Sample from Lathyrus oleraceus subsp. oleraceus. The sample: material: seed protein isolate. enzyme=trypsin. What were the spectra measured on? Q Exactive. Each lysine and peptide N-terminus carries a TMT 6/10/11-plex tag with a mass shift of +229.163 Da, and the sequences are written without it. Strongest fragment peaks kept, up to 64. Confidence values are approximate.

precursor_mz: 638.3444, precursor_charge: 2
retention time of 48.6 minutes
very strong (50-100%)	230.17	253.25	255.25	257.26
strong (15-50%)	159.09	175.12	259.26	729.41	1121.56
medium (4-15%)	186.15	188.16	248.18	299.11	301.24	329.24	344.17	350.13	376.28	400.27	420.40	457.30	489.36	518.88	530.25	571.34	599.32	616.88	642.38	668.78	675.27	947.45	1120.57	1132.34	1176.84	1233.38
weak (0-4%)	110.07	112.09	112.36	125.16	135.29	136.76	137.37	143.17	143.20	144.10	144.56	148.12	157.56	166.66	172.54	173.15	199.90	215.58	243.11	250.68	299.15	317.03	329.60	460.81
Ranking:
1. VAGNASWWR, probability 99%
Mods: only the fixed ones | Chemical formula: C56[13C]4H87N16[15N]O14 | Share of listed intensity explained: 30% | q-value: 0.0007 | Taxon: Pisum sativum | Observed mass: 1274.674 Da
Fragment ions:
175.12	y1
947.45	y8
329.24	b1
400.27	b2
457.30	b3
571.34	b4
642.38	b5
729.41	b6
344.17	y2-NH3
530.25	y3-NH3
301.24	a1
112.09	R-NH3 immonium
159.09	W immonium
230.17	intact tag